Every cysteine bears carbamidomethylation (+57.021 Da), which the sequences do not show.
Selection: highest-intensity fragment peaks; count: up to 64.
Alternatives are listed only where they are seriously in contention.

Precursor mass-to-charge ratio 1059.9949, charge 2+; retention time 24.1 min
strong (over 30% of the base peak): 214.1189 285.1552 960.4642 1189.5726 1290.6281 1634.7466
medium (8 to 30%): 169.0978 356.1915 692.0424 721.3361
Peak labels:
169.0978  internal PA
214.1189  b3
285.1552  b4
356.1915  b5
721.3361  y7
960.4642  y10
1189.5726  y13
1290.6281  y14
1634.7466  y18
Best candidate: AAAAAEGDTATGATPAASTDAEAK [probable]
Chemical formula: C85H139N25O38; Theoretical neutral mass: 2117.9713 Da; Error: +1.9 ppm; Backbone bonds with an ion: 8 of 23; Protein match: histone deacetylase (PANT1444_LOCUS18540, A0A7S0ND26); Protein positions: 393-416; Stretches of unproven order: G7-A10, G12-T14, P15-A17, S18-K24

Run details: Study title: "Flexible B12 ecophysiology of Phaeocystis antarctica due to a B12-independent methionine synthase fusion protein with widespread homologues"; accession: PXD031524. Sample source (organism): Phaeocystis antarctica. The enzyme used for digestion was trypsin. Measurements were performed with Q Exactive as the instrument.